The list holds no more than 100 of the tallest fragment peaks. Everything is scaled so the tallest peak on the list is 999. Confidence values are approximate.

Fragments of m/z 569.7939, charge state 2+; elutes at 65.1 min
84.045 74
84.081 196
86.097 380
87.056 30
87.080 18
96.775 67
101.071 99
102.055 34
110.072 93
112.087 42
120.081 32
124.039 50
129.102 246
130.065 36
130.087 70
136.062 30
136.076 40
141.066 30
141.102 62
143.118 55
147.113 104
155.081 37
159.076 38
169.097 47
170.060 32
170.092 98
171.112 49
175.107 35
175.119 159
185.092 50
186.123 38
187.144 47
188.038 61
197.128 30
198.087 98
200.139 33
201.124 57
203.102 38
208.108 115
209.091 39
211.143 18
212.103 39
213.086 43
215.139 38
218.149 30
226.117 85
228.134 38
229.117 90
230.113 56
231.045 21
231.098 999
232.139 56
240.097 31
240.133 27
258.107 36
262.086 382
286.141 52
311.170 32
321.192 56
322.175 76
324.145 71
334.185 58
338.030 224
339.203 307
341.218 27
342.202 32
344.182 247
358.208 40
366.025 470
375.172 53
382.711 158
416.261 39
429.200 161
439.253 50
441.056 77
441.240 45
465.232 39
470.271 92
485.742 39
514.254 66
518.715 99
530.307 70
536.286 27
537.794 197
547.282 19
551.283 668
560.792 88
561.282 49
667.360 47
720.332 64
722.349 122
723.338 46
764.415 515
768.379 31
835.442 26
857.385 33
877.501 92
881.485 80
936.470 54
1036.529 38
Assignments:
- y(1), 175.119
- y(2), 232.139
- y(4), 416.261
- y(5), 530.307
- y(6), 667.360
- y(6)++, 334.185
- y(7), 764.415
- y(7)++, 382.711
- y(8), 877.501
- y(8)++, 439.253
- b(2), 262.086
- b(3), 375.172
- b(2)-CH4SO, 198.087
- b(3)-CH4SO, 311.170
- a(1), 87.056
- parent-CH4SO++, 537.794
- parent-H2O++, 560.792
- parent-NH3++, 561.282
- Imm-L/I, 86.097
- Imm-H, 110.072
- Imm-R-NH3, 112.087
Candidate peptides:
#1 (cam)-GM(ox)LPHNALGR (confidence 80%)
Neutral mass: 1137.573 Da

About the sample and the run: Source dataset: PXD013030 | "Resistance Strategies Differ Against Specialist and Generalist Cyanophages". The sample: organism: Synechococcus; treatment: cyanophage infection. Peptides were generated by digestion with trypsin. MS instrument: Q Exactive | fragmentation: HCD.